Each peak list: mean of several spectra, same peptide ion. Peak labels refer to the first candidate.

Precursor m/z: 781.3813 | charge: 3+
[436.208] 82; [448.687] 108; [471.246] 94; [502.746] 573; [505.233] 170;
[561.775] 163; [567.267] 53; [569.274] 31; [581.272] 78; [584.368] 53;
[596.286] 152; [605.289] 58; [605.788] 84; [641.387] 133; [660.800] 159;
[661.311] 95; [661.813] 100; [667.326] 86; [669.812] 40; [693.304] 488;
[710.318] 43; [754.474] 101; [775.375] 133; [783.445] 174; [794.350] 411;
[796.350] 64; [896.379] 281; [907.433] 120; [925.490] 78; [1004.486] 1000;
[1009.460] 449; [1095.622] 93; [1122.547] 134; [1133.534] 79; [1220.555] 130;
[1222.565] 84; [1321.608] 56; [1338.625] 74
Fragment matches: y4 = 436.208; y10 2+ = 502.746; b9 2+ = 505.233; b10 2+ = 561.775; y11 2+ = 567.267; b5 = 581.272; b11-H2O 2+ = 596.286; b11 2+ = 605.289; b11 2+ isotope = 605.788; b12-H2O 2+ = 660.800; b12-H2O 2+ isotope = 661.311; b12-H2O 2+ 2nd isotope = 661.813; y13 2+ = 667.326; b12 2+ = 669.812; y7 = 693.304; b6 = 710.318; y8 = 794.350; b8 = 896.379; y9 = 907.433; y10 = 1004.486; b9 = 1009.460; b10 = 1122.547; y11 = 1133.534; y12 = 1220.555; b12 = 1338.625
Likeliest peptide: AQHLMEDALLSEPLTGEASSSR, 0.99
Modified residues: none; Chemical formula: C97H160N28O37S; Bond coverage: 11 of 21; Order not fixed by the main ion series: A1-M5, D7-A8, G16-A18, S19-R22

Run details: In terms of species, the sample is from Zea mays. Fragmentation was done with CID.